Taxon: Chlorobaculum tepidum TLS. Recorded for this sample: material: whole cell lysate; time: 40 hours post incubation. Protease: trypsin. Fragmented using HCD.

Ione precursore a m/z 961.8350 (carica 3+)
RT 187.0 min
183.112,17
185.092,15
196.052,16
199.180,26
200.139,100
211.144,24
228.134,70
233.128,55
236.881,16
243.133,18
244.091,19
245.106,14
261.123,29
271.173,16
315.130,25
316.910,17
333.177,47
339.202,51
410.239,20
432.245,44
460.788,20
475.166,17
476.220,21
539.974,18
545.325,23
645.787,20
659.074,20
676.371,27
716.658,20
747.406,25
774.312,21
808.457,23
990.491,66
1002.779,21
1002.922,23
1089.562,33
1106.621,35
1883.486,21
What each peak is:
- 333.177: y3
- 432.245: y4
- 545.325: y5
- 676.371: y6
- 747.406: y7
- 990.491: y9
- 1089.562: y10
- 228.134: b2
- 1106.621: b10
- 200.139: a2
- 271.173: a3
- 185.092: int(SP)
- 211.144: int(PL)
- 233.128: int(PY-28)
- 243.133: int(IE)
- 244.091: int(EN)
- 261.123: int(PY)
- 315.130: int(DQA)
- 339.202: int(PLQ)
- 410.239: int(APLQ)
Putative peptide: NIAPLQIENLILDSPYVDQAMIVGEK (good)
Formula: C129H211N31O41S | Precursor error: -9.3 ppm | Explained intensity: 68% | Bond coverage: 9 of 25 | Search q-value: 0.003 | Source protein: Long-chain-fatty-acid--CoA ligase, putative (CT1156, Q8KD98) | Position in protein: 515-540 | Species: Chlorobaculum tepidum